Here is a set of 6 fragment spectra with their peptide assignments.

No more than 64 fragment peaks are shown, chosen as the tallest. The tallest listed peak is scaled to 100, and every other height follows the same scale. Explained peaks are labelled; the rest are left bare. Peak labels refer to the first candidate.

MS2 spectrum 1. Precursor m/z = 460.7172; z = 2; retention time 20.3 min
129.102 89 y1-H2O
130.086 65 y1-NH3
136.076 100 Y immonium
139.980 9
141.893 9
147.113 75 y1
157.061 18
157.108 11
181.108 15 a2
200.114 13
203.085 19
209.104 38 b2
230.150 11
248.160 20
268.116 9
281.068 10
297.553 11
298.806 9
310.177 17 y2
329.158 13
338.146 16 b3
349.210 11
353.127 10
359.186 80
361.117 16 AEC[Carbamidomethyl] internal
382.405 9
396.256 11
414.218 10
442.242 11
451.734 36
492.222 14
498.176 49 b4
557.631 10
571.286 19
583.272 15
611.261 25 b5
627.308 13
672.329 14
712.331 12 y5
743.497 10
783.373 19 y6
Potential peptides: {"HAEC[Carbamidomethyl]LYK": "99%"}

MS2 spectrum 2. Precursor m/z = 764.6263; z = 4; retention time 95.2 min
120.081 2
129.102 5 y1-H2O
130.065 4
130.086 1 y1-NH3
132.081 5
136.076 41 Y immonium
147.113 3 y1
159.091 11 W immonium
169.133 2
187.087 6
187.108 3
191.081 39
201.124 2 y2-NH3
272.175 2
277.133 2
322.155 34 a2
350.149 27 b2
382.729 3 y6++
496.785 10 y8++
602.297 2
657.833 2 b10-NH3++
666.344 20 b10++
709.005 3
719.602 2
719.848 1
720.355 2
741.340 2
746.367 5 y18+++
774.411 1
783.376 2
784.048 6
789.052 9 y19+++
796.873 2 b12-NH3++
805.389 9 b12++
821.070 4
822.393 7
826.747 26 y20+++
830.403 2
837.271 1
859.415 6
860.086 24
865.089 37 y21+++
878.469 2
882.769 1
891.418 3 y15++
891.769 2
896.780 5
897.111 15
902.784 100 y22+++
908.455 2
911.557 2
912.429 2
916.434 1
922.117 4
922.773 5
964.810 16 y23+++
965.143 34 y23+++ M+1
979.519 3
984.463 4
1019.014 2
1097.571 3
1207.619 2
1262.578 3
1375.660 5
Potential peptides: {"YWLDIQLRWGDYDSHDVERYARAK": "99%"}

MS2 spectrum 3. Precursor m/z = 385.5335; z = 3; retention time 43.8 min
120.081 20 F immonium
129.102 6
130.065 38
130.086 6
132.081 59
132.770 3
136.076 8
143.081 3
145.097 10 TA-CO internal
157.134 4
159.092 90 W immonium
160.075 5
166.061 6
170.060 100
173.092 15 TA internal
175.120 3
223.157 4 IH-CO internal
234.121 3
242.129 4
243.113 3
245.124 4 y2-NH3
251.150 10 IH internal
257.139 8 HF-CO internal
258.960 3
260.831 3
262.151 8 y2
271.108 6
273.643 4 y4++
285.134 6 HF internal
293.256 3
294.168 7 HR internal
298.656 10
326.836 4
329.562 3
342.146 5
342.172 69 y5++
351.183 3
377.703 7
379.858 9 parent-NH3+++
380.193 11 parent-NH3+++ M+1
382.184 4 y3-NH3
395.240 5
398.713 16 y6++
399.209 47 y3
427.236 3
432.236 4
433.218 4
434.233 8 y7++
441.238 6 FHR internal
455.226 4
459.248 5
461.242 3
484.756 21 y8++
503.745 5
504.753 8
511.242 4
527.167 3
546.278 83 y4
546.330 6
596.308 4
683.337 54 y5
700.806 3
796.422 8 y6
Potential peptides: {"WTAIHFHRS": "99%"}

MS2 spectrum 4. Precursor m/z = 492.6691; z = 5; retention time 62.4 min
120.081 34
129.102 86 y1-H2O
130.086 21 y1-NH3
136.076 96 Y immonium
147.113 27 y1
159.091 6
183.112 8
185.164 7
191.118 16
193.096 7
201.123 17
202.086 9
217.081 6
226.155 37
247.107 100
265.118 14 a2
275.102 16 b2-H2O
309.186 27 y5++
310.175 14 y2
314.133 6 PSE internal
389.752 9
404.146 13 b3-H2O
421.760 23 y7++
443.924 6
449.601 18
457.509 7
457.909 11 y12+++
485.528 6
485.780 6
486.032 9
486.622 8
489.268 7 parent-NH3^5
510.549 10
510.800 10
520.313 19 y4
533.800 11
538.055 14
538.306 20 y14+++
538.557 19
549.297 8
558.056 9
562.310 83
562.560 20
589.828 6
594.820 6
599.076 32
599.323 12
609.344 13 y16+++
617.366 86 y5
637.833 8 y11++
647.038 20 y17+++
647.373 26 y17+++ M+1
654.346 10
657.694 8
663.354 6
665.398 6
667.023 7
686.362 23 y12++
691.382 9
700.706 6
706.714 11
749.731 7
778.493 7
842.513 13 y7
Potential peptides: {"EYEVIGRKLPSESEPKPPLYK": "99%"}

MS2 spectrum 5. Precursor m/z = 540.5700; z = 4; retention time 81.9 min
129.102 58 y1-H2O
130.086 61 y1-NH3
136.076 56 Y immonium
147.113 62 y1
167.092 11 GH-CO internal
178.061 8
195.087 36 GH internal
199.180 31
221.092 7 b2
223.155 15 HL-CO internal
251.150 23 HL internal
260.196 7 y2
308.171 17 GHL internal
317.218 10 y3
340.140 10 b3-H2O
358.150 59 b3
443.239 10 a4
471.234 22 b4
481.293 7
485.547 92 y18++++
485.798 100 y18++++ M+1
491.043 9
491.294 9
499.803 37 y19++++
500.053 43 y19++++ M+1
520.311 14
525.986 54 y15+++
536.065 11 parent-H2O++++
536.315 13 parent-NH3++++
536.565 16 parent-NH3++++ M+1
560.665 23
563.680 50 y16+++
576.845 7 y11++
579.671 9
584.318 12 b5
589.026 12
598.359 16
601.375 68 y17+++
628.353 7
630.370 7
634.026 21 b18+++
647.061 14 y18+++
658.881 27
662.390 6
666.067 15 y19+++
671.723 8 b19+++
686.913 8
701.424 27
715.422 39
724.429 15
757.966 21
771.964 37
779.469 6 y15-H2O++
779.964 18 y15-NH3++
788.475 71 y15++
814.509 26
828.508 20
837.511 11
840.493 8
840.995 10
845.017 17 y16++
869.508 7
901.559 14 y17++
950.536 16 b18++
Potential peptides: {"YGHLIPGRISGTLRHALGLK": "90%"}

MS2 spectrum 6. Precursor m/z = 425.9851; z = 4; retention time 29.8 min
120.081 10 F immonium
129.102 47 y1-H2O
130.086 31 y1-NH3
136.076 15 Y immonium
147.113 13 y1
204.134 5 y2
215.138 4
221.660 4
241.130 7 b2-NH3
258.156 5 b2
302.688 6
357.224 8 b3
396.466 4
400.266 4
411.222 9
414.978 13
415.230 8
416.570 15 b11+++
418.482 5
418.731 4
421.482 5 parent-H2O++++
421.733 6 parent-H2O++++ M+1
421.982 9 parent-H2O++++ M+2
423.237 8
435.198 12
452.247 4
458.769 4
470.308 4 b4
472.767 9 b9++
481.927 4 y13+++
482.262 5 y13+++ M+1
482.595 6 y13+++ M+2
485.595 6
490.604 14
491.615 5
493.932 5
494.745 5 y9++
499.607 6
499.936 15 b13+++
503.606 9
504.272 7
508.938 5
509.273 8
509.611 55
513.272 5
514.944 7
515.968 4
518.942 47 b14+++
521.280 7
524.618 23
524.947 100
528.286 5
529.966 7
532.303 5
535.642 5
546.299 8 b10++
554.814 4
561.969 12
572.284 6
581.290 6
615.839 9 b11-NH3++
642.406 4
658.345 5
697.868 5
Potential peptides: {"TRVISRGSSFRYSGK": "99%"}

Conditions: Species: Trichoplusia ni. The protease here was trypsin. The mass spectrometer used was Orbitrap Exploris 480, with HCD as the fragmentation method.